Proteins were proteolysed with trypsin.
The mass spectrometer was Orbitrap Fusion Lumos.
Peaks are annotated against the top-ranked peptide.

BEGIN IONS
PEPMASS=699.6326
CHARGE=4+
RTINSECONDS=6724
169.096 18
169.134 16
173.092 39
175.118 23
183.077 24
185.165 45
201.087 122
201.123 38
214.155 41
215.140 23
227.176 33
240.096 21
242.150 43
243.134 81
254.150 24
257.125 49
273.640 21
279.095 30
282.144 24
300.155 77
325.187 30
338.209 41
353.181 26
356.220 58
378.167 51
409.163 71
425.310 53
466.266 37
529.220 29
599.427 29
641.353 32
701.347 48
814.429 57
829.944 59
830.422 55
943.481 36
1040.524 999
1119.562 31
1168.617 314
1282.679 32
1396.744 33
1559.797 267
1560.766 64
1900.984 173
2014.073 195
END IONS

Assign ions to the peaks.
{"175.118": "y1+ +R", "701.347": "y5+", "814.429": "y6+ +L", "943.481": "y7+ +E", "1040.524": "y8+ +P", "1168.617": "y9+ +K", "641.353": "y10++ +I", "1396.744": "y11+ +D", "1559.797": "y12+ +Y", "829.944": "y13++ +V", "1900.984": "y15+ +EL", "2014.073": "y16+ +L", "201.087": "b2+ +EA", "300.155": "b3+ +V", "183.077": "b2-H2O+", "282.144": "b3-H2O+", "173.092": "a2+", "214.155": "internal-IQ-CO", "215.140": "internal-LE-CO", "227.176": "internal-IL", "242.150": "internal-IQ", "243.134": "internal-LE", "257.125": "internal-QQ", "279.095": "internal-YD", "338.209": "internal-ILE-H2O", "356.220": "internal-ILE", "378.167": "internal-VYD"}

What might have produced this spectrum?
1. EAVIQQILELVYDIKPELHQNFR (confident)

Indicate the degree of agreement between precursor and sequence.
Theoretical m/z = 699.6327, thus error = -0.2 ppm.

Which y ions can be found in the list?
y1, y5, y6, y7, y8, y9, y10, y11, y12, y13, y15 and y16.

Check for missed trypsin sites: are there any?
No missed cleavages.

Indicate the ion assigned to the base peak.
mz=1040.524; ion=y8+; description=the last 8 residues (PELHQNFR), charge 1+